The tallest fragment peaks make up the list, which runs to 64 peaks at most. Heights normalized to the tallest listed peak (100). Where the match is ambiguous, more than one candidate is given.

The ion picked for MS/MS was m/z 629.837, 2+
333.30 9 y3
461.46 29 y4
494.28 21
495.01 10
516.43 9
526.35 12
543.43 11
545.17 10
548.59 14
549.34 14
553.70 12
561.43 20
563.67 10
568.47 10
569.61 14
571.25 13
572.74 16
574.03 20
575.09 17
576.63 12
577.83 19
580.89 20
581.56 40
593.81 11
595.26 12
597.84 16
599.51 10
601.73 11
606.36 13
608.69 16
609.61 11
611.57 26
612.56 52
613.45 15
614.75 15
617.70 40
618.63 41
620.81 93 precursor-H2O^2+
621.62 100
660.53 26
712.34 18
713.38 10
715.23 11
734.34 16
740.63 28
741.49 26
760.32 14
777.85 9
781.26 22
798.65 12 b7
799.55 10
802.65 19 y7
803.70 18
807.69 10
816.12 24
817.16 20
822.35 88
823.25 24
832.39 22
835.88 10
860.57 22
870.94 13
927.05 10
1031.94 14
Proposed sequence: IDDIDLLQTGR (95%)
Elemental formula: C53H91N15O20
Calculated mass: 1257.6565 Da
Matched intensity: 12%
Backbone bonds with an ion: 3 of 10
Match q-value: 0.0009
Protein match: LysM domain-containing protein (SELMODRAFT_421511, D8SFI2)
Location: 98-108
Taxon: Selaginella moellendorffii
Measured neutral mass: 1257.659 Da
Residues whose order the peaks leave open: I1-I4, D5-L7, T9-R11

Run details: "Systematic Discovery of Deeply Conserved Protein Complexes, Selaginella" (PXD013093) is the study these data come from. Species of origin: Selaginella moellendorffii. The sample was digested using trypsin. Instrument used: Orbitrap Fusion Lumos. Fragment tolerance: 0.5 m/z.